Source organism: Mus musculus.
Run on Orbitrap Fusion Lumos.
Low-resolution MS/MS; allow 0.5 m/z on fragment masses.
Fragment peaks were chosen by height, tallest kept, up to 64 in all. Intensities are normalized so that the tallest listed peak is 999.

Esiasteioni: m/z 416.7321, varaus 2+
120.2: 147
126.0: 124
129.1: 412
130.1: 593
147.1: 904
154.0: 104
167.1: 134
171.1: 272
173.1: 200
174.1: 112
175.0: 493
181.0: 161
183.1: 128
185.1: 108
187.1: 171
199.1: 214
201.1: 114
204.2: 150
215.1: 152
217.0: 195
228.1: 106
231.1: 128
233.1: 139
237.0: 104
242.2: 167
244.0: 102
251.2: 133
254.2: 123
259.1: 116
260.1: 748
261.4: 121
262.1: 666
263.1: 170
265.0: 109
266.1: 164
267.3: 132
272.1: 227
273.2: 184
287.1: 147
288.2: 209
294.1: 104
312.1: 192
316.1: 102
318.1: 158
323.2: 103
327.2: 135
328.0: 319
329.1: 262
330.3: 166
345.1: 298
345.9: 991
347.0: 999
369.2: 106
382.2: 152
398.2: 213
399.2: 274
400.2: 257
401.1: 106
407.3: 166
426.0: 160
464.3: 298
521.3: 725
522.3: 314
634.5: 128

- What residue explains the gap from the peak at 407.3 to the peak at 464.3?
  The step is 57.0; glycine (G) has residue mass 57.0 and matches it.

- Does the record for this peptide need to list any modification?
  Yes, it has cyclisation to pyroglutamate on the N-terminus.

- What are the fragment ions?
  147.1: y1 +K, 260.1: y2 +L, 407.3: y3 +F, 464.3: y4 +G, 521.3: y5 +G, 634.5: y6 +L, 199.1: b2 +(pyro)-QS, 312.1: b3 +L, 369.2: b4 +G, 129.1: y1-H2O, 130.1: y1-NH3, 242.2: y2-H2O, 181.0: b2-H2O, 294.1: b3-H2O, 171.1: a2, 120.2: imm. F, 522.3: y5 isotope

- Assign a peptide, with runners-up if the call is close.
  (pyro)-QSLGGFLK
Conf.: very high, 99%

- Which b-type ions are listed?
  b2, b3 and b4.